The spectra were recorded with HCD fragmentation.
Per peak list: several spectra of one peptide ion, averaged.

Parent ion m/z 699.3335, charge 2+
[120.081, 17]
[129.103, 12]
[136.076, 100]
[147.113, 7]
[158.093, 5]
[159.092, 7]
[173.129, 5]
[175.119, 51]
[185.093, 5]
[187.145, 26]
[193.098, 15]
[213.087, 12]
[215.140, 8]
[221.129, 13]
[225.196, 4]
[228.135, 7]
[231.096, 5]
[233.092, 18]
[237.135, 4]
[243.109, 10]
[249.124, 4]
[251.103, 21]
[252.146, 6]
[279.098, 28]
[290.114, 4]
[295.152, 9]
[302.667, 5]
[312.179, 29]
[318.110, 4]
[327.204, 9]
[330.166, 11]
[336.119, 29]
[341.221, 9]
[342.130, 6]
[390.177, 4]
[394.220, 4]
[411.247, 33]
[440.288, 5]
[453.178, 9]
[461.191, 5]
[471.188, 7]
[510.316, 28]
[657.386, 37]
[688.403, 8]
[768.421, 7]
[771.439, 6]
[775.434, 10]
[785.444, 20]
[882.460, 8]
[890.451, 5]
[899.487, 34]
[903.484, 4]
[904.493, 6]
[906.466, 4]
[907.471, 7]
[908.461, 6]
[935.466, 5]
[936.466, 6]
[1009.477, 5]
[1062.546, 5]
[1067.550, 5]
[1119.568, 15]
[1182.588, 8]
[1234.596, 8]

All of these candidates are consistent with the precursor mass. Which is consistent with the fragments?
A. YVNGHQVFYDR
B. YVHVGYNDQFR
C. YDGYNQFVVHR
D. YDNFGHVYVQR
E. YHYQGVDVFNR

Which one? C, YDGYNQFVVHR. b and y ions matched: 2 for A, 2 for B, 12 for C, 4 for D and 2 for E.

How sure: firm, 99%
Fragment annotation: 175.12 -> y1; 312.18 -> y2; 411.25 -> y3; 510.32 -> y4; 657.39 -> y5; 785.44 -> y6; 899.49 -> y7; 1062.55 -> y8; 1119.57 -> y9; 1234.60 -> y10; 279.10 -> b2; 336.12 -> b3; 158.09 -> y1-NH3; 295.15 -> y2-NH3; 394.22 -> y3-NH3; 768.42 -> y6-NH3; 882.46 -> y7-NH3; 318.11 -> b3-H2O; 251.10 -> a2; 237.14 -> internal VH; 243.11 -> internal NQ; 390.18 -> internal NQF; 120.08 -> F immonium; 136.08 -> Y immonium